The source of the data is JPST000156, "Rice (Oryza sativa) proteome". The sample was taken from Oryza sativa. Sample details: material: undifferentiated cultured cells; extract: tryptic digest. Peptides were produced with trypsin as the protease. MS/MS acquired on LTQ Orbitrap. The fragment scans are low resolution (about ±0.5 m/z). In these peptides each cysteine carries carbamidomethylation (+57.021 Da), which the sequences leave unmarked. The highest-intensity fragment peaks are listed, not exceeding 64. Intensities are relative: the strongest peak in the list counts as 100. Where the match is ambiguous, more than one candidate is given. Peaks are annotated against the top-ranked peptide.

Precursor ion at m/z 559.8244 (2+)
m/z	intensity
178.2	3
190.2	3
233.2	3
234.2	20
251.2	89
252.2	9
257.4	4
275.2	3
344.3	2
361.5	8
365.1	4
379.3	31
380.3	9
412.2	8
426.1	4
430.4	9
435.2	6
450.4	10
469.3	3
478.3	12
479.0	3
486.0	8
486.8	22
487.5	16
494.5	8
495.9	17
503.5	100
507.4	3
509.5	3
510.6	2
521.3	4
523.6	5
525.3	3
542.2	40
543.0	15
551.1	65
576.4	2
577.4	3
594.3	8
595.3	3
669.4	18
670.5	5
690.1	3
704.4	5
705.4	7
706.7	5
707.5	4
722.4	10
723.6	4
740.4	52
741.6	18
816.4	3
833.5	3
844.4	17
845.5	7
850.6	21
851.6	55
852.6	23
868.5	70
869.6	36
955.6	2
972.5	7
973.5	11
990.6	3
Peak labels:
* 233.2 = b2-18
* 251.2 = b2
* 275.2 = y2
* 379.3 = b3
* 380.3 = b3 13C
* 412.2 = y3
* 450.4 = b4
* 486.8 = b9(2+)
* 503.5 = y9(2+)
* 525.3 = y4
* 551.1 = p-18(2+)
* 576.4 = b6-18
* 594.3 = b6
* 669.4 = y6
* 670.5 = y6 13C
* 722.4 = y7-18
* 723.6 = y7-18 13C
* 740.4 = y7
* 741.6 = y7 13C
* 844.4 = b8
* 845.5 = b8 13C
* 850.6 = y8-18
* 868.5 = y8
* 869.6 = y8 13C
* 972.5 = b9
Candidates, best first:
1. IHQAGSLHKK [near certain]
Elemental formula: C49H83N17O13
Precursor error: -1.2 ppm
Share of listed intensity explained: 64%
Bond coverage: 8 of 9
Precursor neutral mass: 1117.634 Da